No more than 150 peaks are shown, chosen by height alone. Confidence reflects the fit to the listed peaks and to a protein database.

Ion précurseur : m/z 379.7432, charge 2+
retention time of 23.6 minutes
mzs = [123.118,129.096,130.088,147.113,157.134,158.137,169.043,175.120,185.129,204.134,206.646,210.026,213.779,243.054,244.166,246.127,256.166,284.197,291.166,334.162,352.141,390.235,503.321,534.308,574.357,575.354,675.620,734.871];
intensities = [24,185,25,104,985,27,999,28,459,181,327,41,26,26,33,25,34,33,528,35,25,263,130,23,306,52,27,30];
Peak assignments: a2 at 157.134; y3 at 291.166; b2 at 185.129; y6 at 574.357; y4 at 390.235; y2 at 204.134; y5 at 503.321; y1 at 147.113; b3 at 256.166; internal-AIV at 284.197; a2 M+1 at 158.137; y1-NH3 at 130.088
Proposed peptide: ALAIVSGK
Match confidence: secure
Mods: none; Chemical formula: C34H63N9O10; Calculated monoisotopic mass: 757.4698 Da; Precursor mass error: +2.7 ppm; Cleavages seen: 6 of 7; Neutral mass: 757.472 Da

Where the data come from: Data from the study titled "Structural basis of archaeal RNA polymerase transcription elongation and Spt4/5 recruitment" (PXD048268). The sample derives from Pyrococcus furiosus. Sample conditions: strain: HisOnly; material: His-tag affinity eluate from cell lysate; genotype: plasmid expressing 6xHis-tag only; treatment: pulldown bait: His-tag only (control); time: 12 hours growth; medium: half-strength SME with yeast extract, peptone, pyruvate; setting: 95 °C, anaerobic. Enzymatic digestion was performed using trypsin. MS instrument: Q Exactive HF.